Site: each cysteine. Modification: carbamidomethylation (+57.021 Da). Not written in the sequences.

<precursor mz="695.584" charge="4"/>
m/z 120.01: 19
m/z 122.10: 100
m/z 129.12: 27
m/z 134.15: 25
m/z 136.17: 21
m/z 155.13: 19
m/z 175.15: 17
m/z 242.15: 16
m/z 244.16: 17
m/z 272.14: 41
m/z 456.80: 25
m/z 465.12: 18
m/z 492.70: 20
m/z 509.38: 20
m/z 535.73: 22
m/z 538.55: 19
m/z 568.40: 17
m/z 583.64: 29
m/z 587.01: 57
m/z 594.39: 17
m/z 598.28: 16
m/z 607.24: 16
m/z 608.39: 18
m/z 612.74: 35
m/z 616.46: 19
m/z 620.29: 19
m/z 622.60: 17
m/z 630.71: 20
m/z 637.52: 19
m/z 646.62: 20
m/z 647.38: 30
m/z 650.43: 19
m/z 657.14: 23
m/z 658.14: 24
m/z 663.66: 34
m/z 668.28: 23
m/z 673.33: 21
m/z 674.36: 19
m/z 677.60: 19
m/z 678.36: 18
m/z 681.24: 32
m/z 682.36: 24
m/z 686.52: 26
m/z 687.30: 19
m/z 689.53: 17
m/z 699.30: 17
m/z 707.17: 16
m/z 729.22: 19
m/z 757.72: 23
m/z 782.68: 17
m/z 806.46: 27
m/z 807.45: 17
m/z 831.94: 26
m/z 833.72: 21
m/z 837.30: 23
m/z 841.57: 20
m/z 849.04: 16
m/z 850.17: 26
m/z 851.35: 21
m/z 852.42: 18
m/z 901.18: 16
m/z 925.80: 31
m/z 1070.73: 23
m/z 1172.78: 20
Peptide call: RPPPGPAPAAASPGPPPPAS(ph)PPGAPAS(ph)PR - confident
Modified residues: phosphorylation on S20 and phosphorylation on S27; Elemental formula: C118H185N35O39P2; Theoretical neutral mass: 2778.3044 Da; Intensity explained: 22%; Bonds covered: 8 of 28; Source protein: Potassium/sodium hyperpolarization-activated cyclic nucleotide-gated channel 2 (HCN2, Q9UL51); Position in protein: 760-788; Species: Homo sapiens; Measured neutral mass: 2778.307 Da
Ions assigned: 175.15 = y1, 272.14 = y2, 607.24 = y5, 673.33 = b7, 841.57 = b9, 456.80 = b10^2+, 1070.73 = b12, 612.74 = b14^2+, 509.38 = y5-H3PO4, 850.17 = y18-H3PO4^2+, 129.12 = a1, 681.24 = y13^2+ or y14-H3PO4^2+, 925.80 = b20^2+ or b21-H3PO4^2+

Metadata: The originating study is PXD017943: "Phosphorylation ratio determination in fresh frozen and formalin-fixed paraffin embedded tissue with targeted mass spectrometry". Sample: Homo sapiens. Recorded for this sample: material: formalin-fixed paraffin-embedded brain tissue; clinical group: normal brain. Tandem mass spectra were obtained on Orbitrap Fusion Lumos. Fragment masses are of low resolution, good to about 0.5 m/z.